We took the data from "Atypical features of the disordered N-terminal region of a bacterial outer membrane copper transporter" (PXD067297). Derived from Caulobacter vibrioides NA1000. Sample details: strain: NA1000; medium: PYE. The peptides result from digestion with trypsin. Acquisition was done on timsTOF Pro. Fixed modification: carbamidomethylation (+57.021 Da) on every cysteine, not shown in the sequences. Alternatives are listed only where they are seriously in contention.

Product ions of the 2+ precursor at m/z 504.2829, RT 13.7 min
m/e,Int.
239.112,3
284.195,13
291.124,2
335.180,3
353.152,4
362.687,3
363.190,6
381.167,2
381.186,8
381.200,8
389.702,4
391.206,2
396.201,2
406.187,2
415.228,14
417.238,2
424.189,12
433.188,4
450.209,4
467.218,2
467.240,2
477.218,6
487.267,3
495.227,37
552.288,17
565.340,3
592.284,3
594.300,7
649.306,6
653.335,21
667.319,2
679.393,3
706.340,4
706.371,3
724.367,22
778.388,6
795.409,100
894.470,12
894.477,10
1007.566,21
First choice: LVAATHNPGK
Reliability: 0.99
Monoisotopic mass: 1006.5560 Da
Explained intensity: 68%
Protein: dITP/XTP pyrophosphatase (CC_0146, Q9ABS4)
Observed mass: 1006.551 Da
Residues whose order the peaks leave open: N7-K10
Labelled peaks: 795.409 is y(8), 724.367 is y(7), 1007.566 is prec, 653.335 is y(6), 552.288 is y(5), 415.228 is y(4), 284.195 is b(3), 424.189 is int. ATHN, 894.477 is y(9), 381.186 is int. AATH, 778.388 is y(8)-NH3, 353.152 is int. THN, 450.209 is int. THNP, 239.112 is int. TH, 362.687 is y(7)²⁺, 706.371 is y(7)-H2O